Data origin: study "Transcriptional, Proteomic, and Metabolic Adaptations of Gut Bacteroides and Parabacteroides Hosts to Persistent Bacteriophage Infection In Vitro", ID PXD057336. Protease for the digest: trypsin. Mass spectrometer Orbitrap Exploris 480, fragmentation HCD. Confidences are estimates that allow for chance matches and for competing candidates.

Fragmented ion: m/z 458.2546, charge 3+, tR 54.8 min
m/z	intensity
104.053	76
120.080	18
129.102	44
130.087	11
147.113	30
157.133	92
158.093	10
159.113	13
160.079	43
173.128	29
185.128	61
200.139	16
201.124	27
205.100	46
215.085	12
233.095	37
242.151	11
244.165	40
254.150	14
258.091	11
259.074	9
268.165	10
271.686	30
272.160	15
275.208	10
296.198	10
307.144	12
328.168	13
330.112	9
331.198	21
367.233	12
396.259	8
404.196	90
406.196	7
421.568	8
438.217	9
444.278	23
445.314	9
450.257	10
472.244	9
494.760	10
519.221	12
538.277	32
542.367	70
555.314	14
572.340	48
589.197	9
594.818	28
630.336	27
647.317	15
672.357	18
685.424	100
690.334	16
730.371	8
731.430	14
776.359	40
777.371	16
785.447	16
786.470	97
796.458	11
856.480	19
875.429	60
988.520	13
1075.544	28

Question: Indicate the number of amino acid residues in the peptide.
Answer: It contains 12 residues.

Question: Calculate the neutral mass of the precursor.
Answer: In daltons, 1371.742, from (m/z − 1.00728) × 3.

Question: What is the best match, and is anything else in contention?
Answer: IALSIVEKDPC(+57.02)K
Estimated probability: 0.99

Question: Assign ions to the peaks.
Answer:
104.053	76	?
120.080	18	?
129.102	44	y1-H2O
130.087	11	y1-NH3
147.113	30	y1
157.133	92	a2
158.093	10	?
159.113	13	?
160.079	43	?
173.128	29	?
185.128	61	b2
200.139	16	?
201.124	27	?
205.100	46	?
215.085	12	?
233.095	37	?
242.151	11	?
244.165	40	?
254.150	14	ALS-H2O internal
258.091	11	?
259.074	9	?
268.165	10	?
271.686	30	?
272.160	15	ALS internal
275.208	10	?
296.198	10	?
307.144	12	y2
328.168	13	?
330.112	9	?
331.198	21	?
367.233	12	b4-H2O
396.259	8	?
404.196	90	y3
406.196	7	?
421.568	8	?
438.217	9	y7^2
444.278	23	?
445.314	9	?
450.257	10	?
472.244	9	VEKD internal
494.760	10	y8^2
519.221	12	y4
538.277	32	y9^2
542.367	70	?
555.314	14	?
572.340	48	?
589.197	9	?
594.818	28	y10^2
630.336	27	y11^2
647.317	15	y5
672.357	18	?
685.424	100	?
690.334	16	?
730.371	8	?
731.430	14	?
776.359	40	y6
777.371	16	?
785.447	16	?
786.470	97	?
796.458	11	?
856.480	19	?
875.429	60	y7
988.520	13	y8
1075.544	28	y9

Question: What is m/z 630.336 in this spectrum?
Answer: That peak, m/z 630.336, is y11^2: the last 11 residues (ALSIVEKDPCK), charge 2+.

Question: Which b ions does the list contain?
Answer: b2.

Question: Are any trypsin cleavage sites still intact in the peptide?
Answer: Total missed: 1 (after K8).